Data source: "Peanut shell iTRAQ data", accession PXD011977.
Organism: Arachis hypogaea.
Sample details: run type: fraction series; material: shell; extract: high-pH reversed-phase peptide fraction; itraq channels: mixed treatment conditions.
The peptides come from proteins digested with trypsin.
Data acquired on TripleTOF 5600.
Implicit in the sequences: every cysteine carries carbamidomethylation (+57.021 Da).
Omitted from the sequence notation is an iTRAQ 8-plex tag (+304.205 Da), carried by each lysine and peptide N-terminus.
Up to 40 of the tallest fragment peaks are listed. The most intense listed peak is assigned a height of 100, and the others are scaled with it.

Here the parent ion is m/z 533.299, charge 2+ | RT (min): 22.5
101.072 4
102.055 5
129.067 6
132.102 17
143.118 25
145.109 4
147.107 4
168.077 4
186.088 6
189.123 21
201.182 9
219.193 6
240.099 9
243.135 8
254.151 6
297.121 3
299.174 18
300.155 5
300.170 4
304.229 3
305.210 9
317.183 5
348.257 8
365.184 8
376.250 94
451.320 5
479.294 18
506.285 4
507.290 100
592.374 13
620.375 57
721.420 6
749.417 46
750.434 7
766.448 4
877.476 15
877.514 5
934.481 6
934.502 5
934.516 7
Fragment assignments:
m/z 101.072: Imm-Q
m/z 102.055: Imm-E
m/z 132.102: y1
m/z 186.088: internal QG
m/z 189.123: y2
m/z 243.135: internal LE
m/z 300.155: y3-17
m/z 317.183: y3
m/z 348.257: a1
m/z 376.250: b1
m/z 479.294: a2
m/z 507.290: b2
m/z 592.374: a3
m/z 620.375: b3
m/z 721.420: a4
m/z 749.417: b4
m/z 877.476: b5
m/z 934.502: b6
Sequence: AMLEQGI 50%; or AMLEQGL 50%
The I/L forms fit the peaks equally well.
Neutral mass: 1064.583 Da